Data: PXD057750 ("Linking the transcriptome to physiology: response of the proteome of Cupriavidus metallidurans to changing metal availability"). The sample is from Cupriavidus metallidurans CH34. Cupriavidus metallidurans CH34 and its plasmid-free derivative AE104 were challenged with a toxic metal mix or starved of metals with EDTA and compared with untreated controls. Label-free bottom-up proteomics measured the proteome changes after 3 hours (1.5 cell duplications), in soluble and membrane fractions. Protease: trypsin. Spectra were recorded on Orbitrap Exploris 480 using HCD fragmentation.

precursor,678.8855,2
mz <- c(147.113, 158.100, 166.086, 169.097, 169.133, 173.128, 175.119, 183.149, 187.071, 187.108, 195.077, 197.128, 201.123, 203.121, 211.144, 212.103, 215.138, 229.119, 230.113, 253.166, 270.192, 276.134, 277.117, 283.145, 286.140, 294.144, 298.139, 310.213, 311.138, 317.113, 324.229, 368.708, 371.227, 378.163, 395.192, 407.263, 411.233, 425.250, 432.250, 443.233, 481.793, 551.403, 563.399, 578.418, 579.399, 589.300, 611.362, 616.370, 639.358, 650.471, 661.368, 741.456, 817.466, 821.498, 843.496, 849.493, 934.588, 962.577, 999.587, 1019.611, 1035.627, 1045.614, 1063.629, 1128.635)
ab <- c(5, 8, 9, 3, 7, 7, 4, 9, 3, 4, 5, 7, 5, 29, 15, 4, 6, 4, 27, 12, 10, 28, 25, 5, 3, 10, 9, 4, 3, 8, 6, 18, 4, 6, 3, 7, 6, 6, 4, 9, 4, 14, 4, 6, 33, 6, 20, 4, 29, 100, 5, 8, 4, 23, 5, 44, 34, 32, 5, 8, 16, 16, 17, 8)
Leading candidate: GATGRPVPLLTQF [firm]
PTMs: none
Calculated monoisotopic mass: 1355.7561 Da
Mass error: +0.2 ppm
Matched intensity: 50%
Cleavages seen: 8 of 12
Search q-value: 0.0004
From protein: Probable cytosol aminopeptidase (pepA, Q1LJJ6)
Protein positions: 492-504
Neutral mass: 1355.756 Da
Matched peaks:
166.086 y1
212.103 b3-H2O
230.113 b3
276.134 y2-H2O
277.117 y2-NH3
294.144 y2
310.213 int. VPL
324.229 int. PLL
368.708 b8++
378.163 y3-NH3
395.192 y3
407.263 int. PVPL
425.250 b9++
443.233 b5
481.793 b10++
611.362 a7
639.358 b7
821.498 a9
849.493 b9
934.588 a10
962.577 b10
1035.627 a11
1045.614 b11-H2O
1063.629 b11